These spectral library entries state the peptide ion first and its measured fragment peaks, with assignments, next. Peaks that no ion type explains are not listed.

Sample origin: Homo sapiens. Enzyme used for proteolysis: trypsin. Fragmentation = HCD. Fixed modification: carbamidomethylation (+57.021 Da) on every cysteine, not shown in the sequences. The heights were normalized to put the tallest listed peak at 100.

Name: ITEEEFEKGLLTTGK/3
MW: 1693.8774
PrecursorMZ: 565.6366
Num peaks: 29
120.082 9 imm(F)
129.104 11 y1-18
147.115 5 y1
186.125 5 y2-18
187.146 40 a2
197.130 4 b2-18
203.105 7 int(TT)
204.136 11 y2
215.140 31 b2
231.099 10 int(TE)
241.084 7 int(EE-18)
259.094 6 int(EE)
305.184 11 y3
360.141 5 int(TEE)
406.232 19 y4
547.323 9 y10^2
602.841 6 y11-18^2
611.842 9 y11^2
667.363 24 y12-18^2
676.367 32 y12^2
689.426 38 y7
731.880 25 y13-18^2
732.380 29 y13-17^2
740.883 59 y13^2
741.391 71 y13^2 13C
791.410 100 y14^2
817.523 23 y8
946.563 19 y9
1093.648 9 y10
Confidence: almost certain

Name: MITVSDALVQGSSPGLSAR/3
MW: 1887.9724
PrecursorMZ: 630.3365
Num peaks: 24
175.120 14 y1
217.138 46 a2
245.134 17 b2
274.105 9 int(SDA)
300.680 24 y6^2
328.173 9 b3-18
333.195 8 y3
346.183 6 b3
387.190 7 int(SDAL)
427.241 6 b4-18
471.247 21 y10-18^2
503.297 12 y5
600.351 64 y6
647.312 5 b6
687.384 21 y7
700.335 19 b7-18
718.347 13 b7
774.416 21 y8
813.425 19 b8-18
831.438 100 b8
941.491 8 y10-18
942.473 18 y10-17
959.496 55 y10
1058.569 13 b10
Confidence: almost certain

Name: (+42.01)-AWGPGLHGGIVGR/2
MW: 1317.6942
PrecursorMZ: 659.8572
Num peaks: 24
110.071 21 imm(H)
155.080 8 int(GP)
159.092 47 imm(W)
175.120 18 y1
212.102 8 int(GPG)
232.140 9 y2
272.139 21 a2
282.123 23 b2-18
300.134 11 b2
348.201 22 y7^2
357.156 11 b3
481.780 75 y10^2
501.310 8 y5
510.290 97 y11^2
511.230 11 b5
535.287 29 b11-18^2
558.335 45 y6
603.330 35 y12^2
650.844 75 p-18^2
695.394 62 y7
808.480 10 y8
865.503 16 y9
962.552 30 y10
1019.574 100 y11
Confidence: almost certain

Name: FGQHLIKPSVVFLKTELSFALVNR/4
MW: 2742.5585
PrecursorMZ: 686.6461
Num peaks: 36
110.071 7 imm(H)
120.081 49 imm(F)
175.118 7 y1
231.096 9 int(TE)
251.149 8 int(HL)
272.132 7 y2-17
289.160 9 y2
371.201 6 y3-17
383.226 6 int(PSVV)
388.230 63 y3
442.216 9 a4
470.212 10 b4
501.314 91 y4
555.302 11 a5
572.350 100 y5
583.297 48 b5
603.855 24 b11^2
639.365 11 y11^2
677.387 8 b12^2
682.391 30 p-17^4
682.643 10 p-17^4 13C
696.385 64 b6
719.419 73 y6
733.931 21 b13^2
769.436 19 y13^2
806.450 89 y7
818.978 10 y14^2
824.479 22 b7
912.016 10 y16^2
919.539 32 y8
960.547 10 y17^2
961.045 24 b17-17^2
1048.567 9 y9
1049.566 9 y9 13C
1107.626 9 b10
1149.624 12 y10
Confidence: almost certain